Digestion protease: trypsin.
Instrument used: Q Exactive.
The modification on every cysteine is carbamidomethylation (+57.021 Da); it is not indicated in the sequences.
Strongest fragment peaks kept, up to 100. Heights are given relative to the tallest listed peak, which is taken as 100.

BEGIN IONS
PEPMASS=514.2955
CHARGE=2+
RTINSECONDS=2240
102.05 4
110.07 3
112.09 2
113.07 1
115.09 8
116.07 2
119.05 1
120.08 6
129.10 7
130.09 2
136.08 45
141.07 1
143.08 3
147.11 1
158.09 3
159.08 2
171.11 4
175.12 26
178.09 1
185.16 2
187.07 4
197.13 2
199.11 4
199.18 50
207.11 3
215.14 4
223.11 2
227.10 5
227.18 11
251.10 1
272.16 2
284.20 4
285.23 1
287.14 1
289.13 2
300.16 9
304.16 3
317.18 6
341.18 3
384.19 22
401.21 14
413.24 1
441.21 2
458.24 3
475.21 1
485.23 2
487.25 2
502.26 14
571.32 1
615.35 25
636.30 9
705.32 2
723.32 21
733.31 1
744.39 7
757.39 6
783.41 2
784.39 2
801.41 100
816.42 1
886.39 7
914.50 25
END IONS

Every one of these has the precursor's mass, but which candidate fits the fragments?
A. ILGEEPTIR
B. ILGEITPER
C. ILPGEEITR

Answer B: ILGEITPER. A count of matched b and y ions gives 9 for A, 11 for B and 5 for C.

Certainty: 0.99
Marked peaks: 102.05: imm E, 112.09: imm R-NH3, 158.09: y1-NH3, 159.08: GE-CO internal, 171.11: LG internal, 175.12: y1, 187.07: GE internal, 197.13: IT-H2O internal, 199.11: TP internal, 199.18: a2, 215.14: IT internal, 227.10: PE internal, 227.18: b2, 284.20: b3, 287.14: y2-NH3, 300.16: LGE internal, 304.16: y2, 384.19: y3-NH3, 401.21: y3, 413.24: b4, 485.23: y4-NH3, 502.26: y4, 615.35: y5, 744.39: y6, 783.41: y7-H2O, 784.39: y7-NH3, 801.41: y7, 914.50: y8